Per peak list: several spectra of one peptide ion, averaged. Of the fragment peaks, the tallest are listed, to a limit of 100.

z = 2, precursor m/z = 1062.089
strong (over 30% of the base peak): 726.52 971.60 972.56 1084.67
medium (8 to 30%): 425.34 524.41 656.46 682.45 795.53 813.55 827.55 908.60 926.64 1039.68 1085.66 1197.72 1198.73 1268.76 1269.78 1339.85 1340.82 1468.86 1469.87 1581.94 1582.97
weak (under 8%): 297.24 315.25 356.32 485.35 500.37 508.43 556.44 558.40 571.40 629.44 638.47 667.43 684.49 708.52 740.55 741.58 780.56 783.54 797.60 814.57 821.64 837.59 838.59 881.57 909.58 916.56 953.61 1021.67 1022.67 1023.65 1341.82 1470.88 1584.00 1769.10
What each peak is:
- 558.40: y5
- 726.52: y7 +AP
- 827.55: y8 +T
- 971.60: y10 +GS
- 1084.67: y11 +L
- 1197.72: y12 +L
- 1268.76: y13 +A
- 1339.85: y14 +A
- 1581.94: y16 +IE
- 926.64: b9
- 1039.68: b10 +L
- 708.52: y7-H2O
- 953.61: y10-H2O
- 425.34: b4-H2O
- 524.41: b5-H2O
- 837.59: b8-H2O
- 908.60: b9-H2O
- 1021.67: b10-H2O
- 1468.86: y15 or b15
- 838.59: b8-H2O 13C
- 972.56: y10 13C
- 1085.66: y11 13C
- 1198.73: y12 13C
- 1269.78: y13 13C
- 1340.82: y14 13C
- 1582.97: y16 13C
Assignment: ELLSVIEAALLGSTAPSPAQR, 0.99
Formula: C93H159N25O31 | Share of listed intensity explained: 76% | Bonds covered: 9 of 20 | Order taken from the database: E1-V5, I6-E7, G12-S13, A15-P16, S17-R21

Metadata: The sample under study is from Zea mays. Fragmentation was carried out by HCD. Fragment masses are of low resolution, good to about 0.5 m/z.